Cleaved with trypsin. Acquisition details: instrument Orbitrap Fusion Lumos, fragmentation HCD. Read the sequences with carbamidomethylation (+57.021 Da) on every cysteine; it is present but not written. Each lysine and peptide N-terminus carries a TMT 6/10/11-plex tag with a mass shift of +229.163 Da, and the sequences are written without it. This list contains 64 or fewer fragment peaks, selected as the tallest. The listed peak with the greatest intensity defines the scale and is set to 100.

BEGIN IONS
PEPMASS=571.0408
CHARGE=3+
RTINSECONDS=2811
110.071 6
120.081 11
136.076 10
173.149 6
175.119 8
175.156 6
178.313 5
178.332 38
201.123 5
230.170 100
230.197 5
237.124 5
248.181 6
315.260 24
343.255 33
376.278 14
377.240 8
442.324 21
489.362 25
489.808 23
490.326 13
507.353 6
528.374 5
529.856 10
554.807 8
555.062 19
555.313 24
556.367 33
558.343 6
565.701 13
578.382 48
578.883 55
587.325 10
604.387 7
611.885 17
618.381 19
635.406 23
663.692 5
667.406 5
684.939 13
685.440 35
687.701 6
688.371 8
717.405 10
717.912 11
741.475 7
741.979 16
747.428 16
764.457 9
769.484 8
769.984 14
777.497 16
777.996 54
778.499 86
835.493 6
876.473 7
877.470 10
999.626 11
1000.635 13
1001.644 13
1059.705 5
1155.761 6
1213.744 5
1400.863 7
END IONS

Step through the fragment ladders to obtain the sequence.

Precursor neutral mass is 1710.101 Da (m/z 571.0408, charge state 3+).

y ladder from the C-terminus, baseline water + proton = 19.018:
y1 376.278: +357.260 = K(+229.16)
y2 489.362: +113.084 = L/I
y3 604.387: +115.025 = D
y? 1155.761: +551.374 = an unassigned stretch
The gap from the last y ion to the whole peptide (MH+) is 555.35, which corresponds to an unassigned stretch

b series, read from the N-terminus, beginning at a proton (1.007):
b1 343.255: +342.248 = L/I with the terminal +229.16
b2 442.324: +99.069 = V
b3 556.367: +114.043 = N

Result: LVN[551.374 Da]DLK, incomplete where a mass is shown. Mass does not tell L from I, so L stands for either.

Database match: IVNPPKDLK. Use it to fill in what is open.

551.374: PPK[+229.1629], 551.363 by calculation
Total: 1710.101 Da calculated, 1710.101 Da from the precursor.

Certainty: 99%
Explained peaks: intact tag 230.17, y6^2 iso1 578.88, y6^2 578.38, b1 343.26, b3 556.37, y2 489.36, a1 315.26, y7^2 635.41, b2 442.32, b7^2 611.89, y1 376.28, y8^2 684.94, y5^2 529.86, y3 604.39, y6 1155.76, internal-PPKD 667.41, a3 528.37